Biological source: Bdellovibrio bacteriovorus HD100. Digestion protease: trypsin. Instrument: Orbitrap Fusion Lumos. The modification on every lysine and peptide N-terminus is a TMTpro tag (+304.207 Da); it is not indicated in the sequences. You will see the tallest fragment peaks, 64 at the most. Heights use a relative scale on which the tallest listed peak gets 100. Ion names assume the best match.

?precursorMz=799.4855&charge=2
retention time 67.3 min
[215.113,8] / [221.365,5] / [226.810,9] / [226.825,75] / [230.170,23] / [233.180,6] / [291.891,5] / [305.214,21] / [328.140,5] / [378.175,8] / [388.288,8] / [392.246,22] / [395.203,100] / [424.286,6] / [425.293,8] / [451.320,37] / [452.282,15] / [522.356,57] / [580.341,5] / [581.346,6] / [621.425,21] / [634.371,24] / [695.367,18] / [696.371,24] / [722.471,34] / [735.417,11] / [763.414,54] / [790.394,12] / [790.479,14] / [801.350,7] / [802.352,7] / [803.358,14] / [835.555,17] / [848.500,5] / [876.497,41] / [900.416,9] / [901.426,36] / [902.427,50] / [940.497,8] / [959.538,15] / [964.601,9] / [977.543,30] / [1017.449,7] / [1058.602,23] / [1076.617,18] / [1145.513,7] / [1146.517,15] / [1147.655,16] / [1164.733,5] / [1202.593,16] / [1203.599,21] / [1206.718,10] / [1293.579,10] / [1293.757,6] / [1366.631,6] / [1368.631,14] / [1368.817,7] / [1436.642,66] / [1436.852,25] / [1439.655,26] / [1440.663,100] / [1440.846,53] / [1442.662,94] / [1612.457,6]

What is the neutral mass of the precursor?
The calculation (m/z − 1.00728) × 2 returns 1596.956 Da.

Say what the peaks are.
451.320 y1, 522.356 y2, 621.425 y3, 722.471 y4, 835.555 y5, 964.601 y6, 1206.718 y8, 392.246 b1, 634.371 b3, 763.414 b4, 876.497 b5, 977.543 b6, 1076.617 b7, 1147.655 b8, 959.538 b6-H2O, 1058.602 b7-H2O, 735.417 a4, 848.500 a5, 790.479 precursor-H2O++, 305.214 whole tag

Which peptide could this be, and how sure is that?
SLEEITVAK - 99%
Likely interfering peptide: FQDVGSFDYGR (2+, m/z 797.89): 395.203 y3, 580.341 b2, 695.367 b3, 801.350 y7, 900.416 y8